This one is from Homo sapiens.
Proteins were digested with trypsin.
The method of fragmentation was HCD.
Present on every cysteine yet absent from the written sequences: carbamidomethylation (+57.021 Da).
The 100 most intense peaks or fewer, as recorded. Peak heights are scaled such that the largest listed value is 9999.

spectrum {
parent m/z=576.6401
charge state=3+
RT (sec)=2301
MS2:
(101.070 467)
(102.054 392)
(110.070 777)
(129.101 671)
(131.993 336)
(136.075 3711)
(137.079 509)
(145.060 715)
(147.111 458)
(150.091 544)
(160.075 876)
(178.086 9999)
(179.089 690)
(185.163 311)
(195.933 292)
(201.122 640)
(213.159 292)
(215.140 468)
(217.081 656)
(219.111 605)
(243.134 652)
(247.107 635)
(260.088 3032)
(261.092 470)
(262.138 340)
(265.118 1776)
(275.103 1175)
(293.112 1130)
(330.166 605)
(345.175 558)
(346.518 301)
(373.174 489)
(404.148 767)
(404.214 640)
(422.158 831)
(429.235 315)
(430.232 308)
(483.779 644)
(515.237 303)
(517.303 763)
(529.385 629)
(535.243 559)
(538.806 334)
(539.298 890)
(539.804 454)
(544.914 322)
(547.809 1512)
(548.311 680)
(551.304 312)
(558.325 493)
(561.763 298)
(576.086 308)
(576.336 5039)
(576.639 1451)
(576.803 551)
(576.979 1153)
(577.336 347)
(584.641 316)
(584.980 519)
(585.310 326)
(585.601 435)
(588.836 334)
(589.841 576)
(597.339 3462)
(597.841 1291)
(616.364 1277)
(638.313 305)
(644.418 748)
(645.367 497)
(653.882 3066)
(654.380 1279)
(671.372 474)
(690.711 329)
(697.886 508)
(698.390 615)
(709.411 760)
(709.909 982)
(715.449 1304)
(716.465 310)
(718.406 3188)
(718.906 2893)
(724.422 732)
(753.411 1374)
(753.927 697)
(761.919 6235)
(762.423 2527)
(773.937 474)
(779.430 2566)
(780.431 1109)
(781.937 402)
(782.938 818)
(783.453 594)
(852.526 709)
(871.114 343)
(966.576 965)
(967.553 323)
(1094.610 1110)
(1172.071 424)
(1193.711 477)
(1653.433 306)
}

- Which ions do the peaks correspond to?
    147.11 y1
  529.39 y4
  644.42 y5
  715.45 y6
  483.78 y8²⁺
  1094.61 y9
  547.81 y9²⁺
  597.34 y10²⁺
  653.88 y11²⁺
  718.41 y12²⁺
  761.92 y13²⁺
  293.11 b2
  422.16 b3
  535.24 b4
  129.10 y1-H2O
  538.81 y9-H2O²⁺
  539.30 y9-NH3²⁺
  588.84 y10-NH3²⁺
  645.37 y11-NH3²⁺
  709.41 y12-H2O²⁺
  753.41 y13-NH3²⁺
  275.10 b2-H2O
  404.15 b3-H2O
  178.09 a1
  265.12 a2
  576.64 prec³⁺
  185.16 internal-LV-CO
  213.16 internal-LV
  215.14 internal-EL-CO
  217.08 internal-SE
  243.13 internal-EL
  330.17 internal-SEL
  429.24 internal-SELV
  101.07 immonium Q
  102.05 immonium E
  110.07 immonium H
  136.08 immonium Y
  137.08 immonium Y isotope
  179.09 a1 isotope
  539.80 y9-NH3²⁺ isotope
  548.31 y9²⁺ isotope
  597.84 y10²⁺ isotope
  654.38 y11²⁺ isotope
  709.91 y12-H2O²⁺ isotope
  718.91 y12²⁺ isotope
  762.42 y13²⁺ isotope

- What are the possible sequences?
  [+42.0106]-YSELVQNHADLLRK (99%)

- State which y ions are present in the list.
  y1, y4, y5, y6, y8, y9, y10, y11, y12 and y13.

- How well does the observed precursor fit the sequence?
  Taking 576.6407 as the calculated m/z, the error equals -1.0 ppm.

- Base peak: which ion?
  The peak at m/z 178.086 is assigned to a1, which represents the first residue (Y), charge 1+, minus CO.

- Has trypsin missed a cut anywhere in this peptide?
  1 in total, after R13.